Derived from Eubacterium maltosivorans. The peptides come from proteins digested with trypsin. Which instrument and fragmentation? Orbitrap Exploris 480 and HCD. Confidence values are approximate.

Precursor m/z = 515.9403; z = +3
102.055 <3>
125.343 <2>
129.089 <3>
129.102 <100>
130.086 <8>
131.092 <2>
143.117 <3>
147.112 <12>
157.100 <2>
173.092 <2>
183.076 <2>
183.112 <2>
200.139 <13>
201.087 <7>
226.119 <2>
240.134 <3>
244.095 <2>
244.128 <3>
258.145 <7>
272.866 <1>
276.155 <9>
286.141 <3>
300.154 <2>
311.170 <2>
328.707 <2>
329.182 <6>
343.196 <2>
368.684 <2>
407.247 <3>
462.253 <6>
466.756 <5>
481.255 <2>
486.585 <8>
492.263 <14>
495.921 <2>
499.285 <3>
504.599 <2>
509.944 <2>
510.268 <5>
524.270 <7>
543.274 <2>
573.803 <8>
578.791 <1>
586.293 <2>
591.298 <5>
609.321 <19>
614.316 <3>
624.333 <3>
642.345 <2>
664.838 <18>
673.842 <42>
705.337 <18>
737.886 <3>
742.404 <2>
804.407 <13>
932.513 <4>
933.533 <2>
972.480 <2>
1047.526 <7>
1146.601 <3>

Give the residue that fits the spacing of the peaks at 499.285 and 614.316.
The difference is 115.031, which corresponds to aspartate (D), residue mass 115.027.

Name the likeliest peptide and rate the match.
AKEAVDKVNESVEK
Reliability: 0.99

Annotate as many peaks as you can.
y1-H2O	129.102
y12²⁺	673.842
y11²⁺	609.321
y6	705.337
y12-H2O²⁺	664.838
y13³⁺	492.263
y7	804.407
b2	200.139
y1	147.112
y2	276.155
y10²⁺	573.803
y1-NH3	130.086
y9²⁺	524.270
y9	1047.526
y2-H2O	258.145
internal EA	201.087
y4	462.253
b3	329.182
y8²⁺	466.756
y5	591.298
parent-NH3³⁺	510.268
y8	932.513
Imm-E	102.055
internal DK	244.128
b6	614.316
internal AVD	286.141
b5	499.285
y10	1146.601
y13²⁺	737.886
b7	742.404
b2-NH3	183.112
internal EA-CO	173.092
internal EA-H2O	183.076
b3-H2O	311.170
b11²⁺	586.293
parent-H2O³⁺	509.944
internal EAV	300.154
internal VDK	343.196